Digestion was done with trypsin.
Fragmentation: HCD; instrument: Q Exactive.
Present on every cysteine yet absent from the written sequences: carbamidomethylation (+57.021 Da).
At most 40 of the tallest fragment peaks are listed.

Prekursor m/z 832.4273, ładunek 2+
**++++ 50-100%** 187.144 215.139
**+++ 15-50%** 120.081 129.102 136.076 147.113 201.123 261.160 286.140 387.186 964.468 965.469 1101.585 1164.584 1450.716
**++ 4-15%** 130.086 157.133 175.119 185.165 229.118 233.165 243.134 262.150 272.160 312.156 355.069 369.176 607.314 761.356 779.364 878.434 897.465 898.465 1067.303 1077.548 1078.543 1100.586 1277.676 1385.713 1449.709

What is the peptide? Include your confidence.
TLGDISLEEVEM(+15.99)ALK (0.99)

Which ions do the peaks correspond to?
187.144 (a2+); 215.139 (b2+); 387.186 (b4+); 129.102 (y1-H2O+); 1164.584 (y10+); 286.140 (int(LGD)); 147.113 (y1+); 201.123 (int(IS)); 965.469 (y8+ M+1); 964.468 (y8+); 1101.585 (y10-CH4SO+ M+1); 1100.586 (y10-CH4SO+); 607.314 (y5+); 1449.709 (y13+); 1078.543 (y9+ M+1); 243.134 (int(LE)); 1277.676 (y11+); 369.176 (b4-H2O+); 1385.713 (y13-CH4SO+); 1077.548 (y9+); 272.160 (b3+); 130.086 (y1-NH3+); 229.118 (int(DI))

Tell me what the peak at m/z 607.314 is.
The peak at m/z 607.314 belongs to y5+, i.e. the last 5 residues (EMALK), charge 1+.